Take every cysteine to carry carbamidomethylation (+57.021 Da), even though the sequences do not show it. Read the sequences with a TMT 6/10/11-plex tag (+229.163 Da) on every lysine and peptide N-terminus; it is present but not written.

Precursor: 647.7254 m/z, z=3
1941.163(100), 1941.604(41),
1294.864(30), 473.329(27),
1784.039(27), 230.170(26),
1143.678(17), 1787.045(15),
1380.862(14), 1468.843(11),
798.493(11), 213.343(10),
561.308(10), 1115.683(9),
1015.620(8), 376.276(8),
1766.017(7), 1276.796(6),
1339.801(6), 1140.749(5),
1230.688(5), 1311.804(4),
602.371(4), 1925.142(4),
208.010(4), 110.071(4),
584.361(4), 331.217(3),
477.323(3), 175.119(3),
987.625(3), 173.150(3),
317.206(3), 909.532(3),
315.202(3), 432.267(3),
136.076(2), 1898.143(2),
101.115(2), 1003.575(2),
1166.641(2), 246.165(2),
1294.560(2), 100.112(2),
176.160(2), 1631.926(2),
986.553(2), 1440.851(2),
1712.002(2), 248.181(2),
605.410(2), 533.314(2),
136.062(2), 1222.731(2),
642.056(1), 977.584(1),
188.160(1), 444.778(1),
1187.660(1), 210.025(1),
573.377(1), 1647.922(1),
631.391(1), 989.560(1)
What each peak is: 1941.163 [prec] | 473.329 [y2] | 230.170 [whole tag] | 1143.678 [b6] | 1380.862 [y8] | 1468.843 [b9] | 798.493 [y5] | 561.308 [b3] | 1115.683 [a6] | 1015.620 [b5] | 376.276 [y1] | 1339.801 [b8] | 1311.804 [a8] | 602.371 [y3] | 584.361 [y3-H2O] | 331.217 [b1] | 987.625 [a5] | 909.532 [y6-NH3] | 432.267 [b2] | 1440.851 [a9] | 533.314 [a3] | 1222.731 [b7-H2O] | 642.056 [prec-NH3^3+]
Top hit: TTEPKQPVEPK (99%)
Chemical formula: C79[13C]12H152N17[15N]3O25
Error: -0.4 ppm
Protein's organism: Homo sapiens
Precursor neutral mass: 1940.154 Da

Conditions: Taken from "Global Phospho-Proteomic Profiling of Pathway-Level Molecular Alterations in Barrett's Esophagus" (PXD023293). Organism(s): Homo sapiens. Sample conditions: material: esophageal biopsy; multiplexed: Barrett's esophagus, paired adjacent normal and non-Barrett's control biopsies. The peptides result from digestion with trypsin. Recorded on Q Exactive HF-X. Where isotope peaks gave a fragment's charge, it was converted to its singly charged m/z.